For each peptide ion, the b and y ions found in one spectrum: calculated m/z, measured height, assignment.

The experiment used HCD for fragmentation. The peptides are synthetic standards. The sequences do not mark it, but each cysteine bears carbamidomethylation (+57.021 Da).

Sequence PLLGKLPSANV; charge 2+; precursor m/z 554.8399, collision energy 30
118.086;6 "y1"
211.144;100 "b2"
232.129;17 "y2"
303.166;3 "y3"
324.228;27 "b3"
381.250;3 "b4"
403.760;1 "b8^2"
439.279;7 "b9^2"
487.251;57 "y5"
496.300;8 "b10^2"
509.345;9 "b5"
600.335;11 "y6"
622.429;17 "b6"
728.430;5 "y7"
785.452;37 "y8"
806.513;2 "b8"
877.551;11 "b9"
898.536;72 "y9"
991.594;4 "b10"
1011.620;16 "y10"

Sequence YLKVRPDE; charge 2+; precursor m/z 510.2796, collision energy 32
148.060;1 "y1"
277.155;8 "b2"
360.140;6 "y3"
372.206;23 "y6^2"
428.748;17 "y7^2"
436.753;5 "b7^2"
504.318;3 "b4"
516.241;12 "y4"
615.310;50 "y5"
660.419;3 "b5"
743.405;100 "y6"
856.489;19 "y7"

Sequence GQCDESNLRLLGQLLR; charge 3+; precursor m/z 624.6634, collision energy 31
175.119;6 "y1"
186.087;19 "b2"
346.118;3 "b3"
484.822;4 "y8^2"
541.364;3 "y9^2"
586.367;10 "y5"
598.385;6 "y10^2"
641.901;26 "y11^2"
699.451;3 "y6"
706.423;29 "y12^2"
763.936;42 "y13^2"
812.535;3 "y7"
843.951;100 "y14^2"

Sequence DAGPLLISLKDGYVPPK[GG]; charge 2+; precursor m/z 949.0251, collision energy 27
261.156;2 "y1"
358.208;10 "y2"
454.230;3 "b5"
455.261;100 "y3"
554.330;2 "y4"
567.314;8 "b6"
680.398;6 "b7"
767.430;3 "b8"
880.514;3 "b9"
1017.536;2 "y8"
1123.636;1 "b11"
1217.652;5 "y10"
1330.737;4 "y11"
1343.721;4 "b13"
1442.789;21 "b14"

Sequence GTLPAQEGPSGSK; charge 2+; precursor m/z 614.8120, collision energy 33
147.113;5 "y1"
159.076;4 "b2"
234.145;2 "y2"
291.166;4 "y3"
395.190;1 "y8^2"
475.251;6 "y5"
479.235;100 "y10^2"
532.273;20 "y6"
535.777;12 "y11^2"
661.315;16 "y7"
789.374;18 "y8"
860.411;21 "y9"
957.464;73 "y10"
1070.548;2 "y11"

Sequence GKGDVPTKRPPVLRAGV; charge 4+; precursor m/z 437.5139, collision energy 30
118.086;9 "y1"
186.124;15 "b2"
358.172;24 "b4"
402.246;10 "y4"
430.938;82 "y12^3"
457.241;17 "b5"
463.961;22 "y13^3"
482.806;5 "y9^2"
515.330;16 "y5"
521.311;37 "y15^3"
546.854;31 "y10^2"
597.378;65 "y11^2"
645.904;100 "y12^2"
695.438;5 "y13^2"
808.504;8 "y8"

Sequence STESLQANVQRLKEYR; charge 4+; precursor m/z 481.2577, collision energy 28
175.119;5 "y1"
189.087;70 "b2"
318.130;6 "b3"
338.182;24 "y2"
364.549;1 "y8^3"
402.563;6 "y9^3"
405.162;5 "b4"
426.242;15 "y10^3"
432.756;6 "y6^2"
467.225;7 "y3"
468.928;19 "y11^3"
496.785;27 "y7^2"
506.623;27 "y12^3"
518.246;4 "b5"
535.634;73 "y13^3"
546.320;25 "y8^2"
578.648;100 "y14^3"
595.320;6 "y4"
603.341;49 "y9^2"
612.331;21 "y15^3"
638.860;86 "y10^2"
646.304;1 "b6"
702.889;51 "y11^2"
759.431;15 "y12^2"
802.947;19 "y13^2"

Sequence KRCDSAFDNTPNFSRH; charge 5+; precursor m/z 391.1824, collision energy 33
156.077;100 "y1"
200.109;22 "y3^2"
253.130;8 "y6^3"
273.643;5 "y4^2"
280.634;6 "b4^2"
285.203;2 "b2"
312.178;7 "y2"
324.150;3 "b5^2"
330.664;4 "y5^2"
359.669;17 "b6^2"
379.191;33 "y6^2"
399.210;19 "y3"
429.714;3 "y7^2"
433.203;9 "b7^2"
490.716;23 "b8^2"
544.249;2 "y9^2"
546.278;21 "y4"
547.738;5 "b9^2"
560.261;10 "b4"
598.262;2 "b10^2"
647.293;5 "b5"
660.321;30 "y5"
718.330;12 "b6"
757.374;5 "y6"
865.398;1 "b7"
980.425;3 "b8"

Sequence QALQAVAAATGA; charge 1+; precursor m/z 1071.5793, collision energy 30
200.103;37 "b2"
313.187;100 "b3"
441.246;54 "b4"
512.283;79 "b5"
611.351;41 "b6"
682.388;34 "b7"
753.425;34 "b8"
824.462;17 "b9"
925.510;10 "b10"

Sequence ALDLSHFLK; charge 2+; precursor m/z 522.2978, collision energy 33
147.113;29 "y1"
185.128;32 "b2"
260.197;11 "y2"
300.155;32 "b3"
372.724;10 "y6^2"
407.265;16 "y3"
430.237;13 "y7^2"
486.779;17 "y8^2"
544.324;10 "y4"
631.356;41 "y5"
744.440;27 "y6"
784.399;8 "b7"
859.467;100 "y7"
897.483;3 "b8"
972.551;5 "y8"

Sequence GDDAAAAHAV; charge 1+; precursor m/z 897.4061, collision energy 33
173.056;2 "b2"
189.123;2 "y2"
288.083;10 "b3"
326.182;100 "y3"
359.120;17 "b4"
397.219;26 "y4"
430.157;19 "b5"
468.257;15 "y5"
501.194;30 "b6"
539.294;5 "y6"
572.231;25 "b7"
610.331;8 "y7"
709.290;56 "b8"
725.358;4 "y8"
780.327;30 "b9"

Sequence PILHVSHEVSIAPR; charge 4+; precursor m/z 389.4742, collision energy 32
136.589;6 "y2^2"
172.108;3 "y3^2"
175.119;70 "y1"
211.144;41 "b2"
231.147;6 "b4^2"
262.154;4 "b7^3"
272.172;90 "y2"
305.168;7 "b8^3"
324.228;11 "b3"
338.191;4 "b9^3"
343.209;100 "y3"
367.201;4 "b10^3"
392.727;51 "b7^2"
456.293;45 "y4"
457.248;63 "b8^2"
461.287;17 "b4"
506.782;8 "b9^2"
543.325;96 "y5"
550.298;14 "b10^2"
560.355;13 "b5"
642.393;9 "y6"
647.388;16 "b6"
771.436;5 "y7"
784.446;8 "b7"
913.489;5 "b8"
995.527;4 "y9"

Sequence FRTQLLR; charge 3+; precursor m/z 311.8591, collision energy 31
152.592;2 "b2^2"
175.119;92 "y1"
288.203;100 "y2"
304.177;26 "b2"
393.751;25 "y6^2"
401.287;39 "y3"
405.224;10 "b3"
529.346;4 "y4"
533.283;19 "b4"
630.393;3 "y5"

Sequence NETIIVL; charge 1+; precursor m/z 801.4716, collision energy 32
231.170;12 "y2"
244.093;100 "b2"
345.140;88 "b3"
458.225;68 "b4"
571.309;32 "b5"
670.377;6 "b6"